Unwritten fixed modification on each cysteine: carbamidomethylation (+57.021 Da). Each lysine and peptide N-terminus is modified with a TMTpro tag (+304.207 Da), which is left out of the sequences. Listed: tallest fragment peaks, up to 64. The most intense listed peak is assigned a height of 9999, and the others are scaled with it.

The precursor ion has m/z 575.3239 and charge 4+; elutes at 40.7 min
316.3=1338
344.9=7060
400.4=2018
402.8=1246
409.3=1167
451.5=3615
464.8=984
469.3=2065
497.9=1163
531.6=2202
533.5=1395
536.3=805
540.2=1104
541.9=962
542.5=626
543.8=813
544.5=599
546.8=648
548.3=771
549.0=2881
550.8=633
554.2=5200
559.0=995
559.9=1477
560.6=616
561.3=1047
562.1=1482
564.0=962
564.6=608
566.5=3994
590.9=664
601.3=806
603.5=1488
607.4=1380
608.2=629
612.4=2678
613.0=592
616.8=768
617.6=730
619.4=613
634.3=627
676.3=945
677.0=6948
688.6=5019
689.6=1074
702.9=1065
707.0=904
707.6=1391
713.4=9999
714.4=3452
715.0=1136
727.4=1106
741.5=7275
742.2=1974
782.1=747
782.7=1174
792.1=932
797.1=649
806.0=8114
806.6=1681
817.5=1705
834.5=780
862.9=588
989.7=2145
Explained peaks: y1+ at 451.5; y4+ at 688.6; y4++ at 344.9; y5+ at 817.5; b4++ at 497.9; b5++ at 533.5; b6++ at 562.1; b7++ at 612.4; b8++ at 677.0; b9++ at 741.5; b10++ at 806.0; b11++ at 834.5; y2-NH3+ at 531.6; b7-H2O++ at 603.5; b10-H2O++ at 797.1; y4+ M+1 at 689.6
Proposed peptides:
* KAEGAGTEEEGT[Dehydrated]PK [90%]
Modifications: dehydration on T12
Theoretical neutral mass: 2297.2685 Da
Mass error: -0.9 ppm
Source protein: Brain acid soluble protein 1 (Basp1, Q91XV3)
Protein positions: 25-38
Species: Mus musculus
Measured neutral mass: 2297.266 Da

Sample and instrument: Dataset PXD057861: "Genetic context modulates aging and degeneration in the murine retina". The sample was sourced from Mus musculus. Cleaved with trypsin. Fragmentation: CID; instrument: Orbitrap Eclipse. Expect fragment mass errors of up to 0.5 m/z.